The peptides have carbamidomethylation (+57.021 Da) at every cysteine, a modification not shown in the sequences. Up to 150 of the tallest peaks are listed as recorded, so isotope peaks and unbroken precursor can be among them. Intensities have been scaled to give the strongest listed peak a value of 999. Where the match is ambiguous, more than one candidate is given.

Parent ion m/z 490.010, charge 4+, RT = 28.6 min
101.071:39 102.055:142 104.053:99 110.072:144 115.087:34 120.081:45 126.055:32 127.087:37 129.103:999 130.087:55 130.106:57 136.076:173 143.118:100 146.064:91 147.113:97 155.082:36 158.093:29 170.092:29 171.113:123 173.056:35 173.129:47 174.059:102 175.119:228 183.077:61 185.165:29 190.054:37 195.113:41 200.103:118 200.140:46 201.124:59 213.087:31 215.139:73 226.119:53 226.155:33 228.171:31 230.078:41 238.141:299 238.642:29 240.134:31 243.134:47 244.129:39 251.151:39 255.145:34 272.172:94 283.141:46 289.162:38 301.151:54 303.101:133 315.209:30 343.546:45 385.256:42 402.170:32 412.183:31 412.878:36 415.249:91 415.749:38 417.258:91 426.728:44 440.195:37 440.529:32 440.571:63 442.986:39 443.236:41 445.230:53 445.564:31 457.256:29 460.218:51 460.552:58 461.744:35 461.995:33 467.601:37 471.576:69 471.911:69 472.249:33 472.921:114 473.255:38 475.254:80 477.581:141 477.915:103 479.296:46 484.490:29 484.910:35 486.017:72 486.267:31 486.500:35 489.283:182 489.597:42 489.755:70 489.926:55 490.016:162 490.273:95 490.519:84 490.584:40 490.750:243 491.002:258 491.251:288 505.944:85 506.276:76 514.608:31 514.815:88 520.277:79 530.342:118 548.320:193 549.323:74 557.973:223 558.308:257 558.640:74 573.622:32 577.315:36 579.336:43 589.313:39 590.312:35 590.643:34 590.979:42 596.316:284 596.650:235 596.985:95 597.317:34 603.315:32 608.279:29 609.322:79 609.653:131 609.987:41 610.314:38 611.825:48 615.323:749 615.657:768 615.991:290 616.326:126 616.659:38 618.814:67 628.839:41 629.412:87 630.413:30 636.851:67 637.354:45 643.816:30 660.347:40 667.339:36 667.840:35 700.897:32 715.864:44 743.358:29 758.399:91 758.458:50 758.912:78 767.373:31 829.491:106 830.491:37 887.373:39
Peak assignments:
- 175.119: y1
- 289.162: y2
- 417.258: y3
- 530.342: y4
- 629.412: y5
- 315.209: y5^2+
- 758.458: y6
- 829.491: y7
- 415.249: y7^2+
- 479.296: y8^2+
- 514.815: y9^2+
- 343.546: y9^3+
- 579.336: y10^2+
- 636.851: y11^2+
- 700.897: y12^2+
- 467.601: y12^3+
- 505.944: y13^3+
- 557.973: y15^3+
- 596.316: y16^3+
- 615.323: y17^3+
- 461.744: y17^4+
- 171.113: b2
- 158.093: y1-NH3
- 667.339: b7-H2O
- 143.118: a2
- 490.016: parent^4+
- 230.078: internal-GDG
- 102.055: imm E
- 415.749: y7^2+ isotope
- 461.995: y17^4+ isotope
- 506.276: y13^3+ isotope
- 558.308: y15^3+ isotope
- 558.640: y15^3+ 2nd isotope
- 596.650: y16^3+ isotope
- 596.985: y16^3+ 2nd isotope
- 597.317: y16^3+ 3rd isotope
- 615.657: y17^3+ isotope
- 615.991: y17^3+ 2nd isotope
- 616.326: y17^3+ 3rd isotope
- 630.413: y5 isotope
- 637.354: y11^2+ isotope
- 830.491: y7 isotope
Candidate: LGDGVDKDEAKAEVLKNR
Match confidence: 90%
Modifications: none
Chemical formula: C82H141N25O30
Calculated monoisotopic mass: 1956.0276 Da
Backbone bonds with an ion: 16 of 17
Precursor neutral mass: 1956.011 Da

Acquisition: organism=Homo sapiens. Sample conditions: strain: K562; material: cytoplasmic fraction; extract: total protein; method: nanoLC-MS/MS Q Exactive Plus, data-dependent. Proteins were cut into peptides with trypsin. Fragmentation: HCD.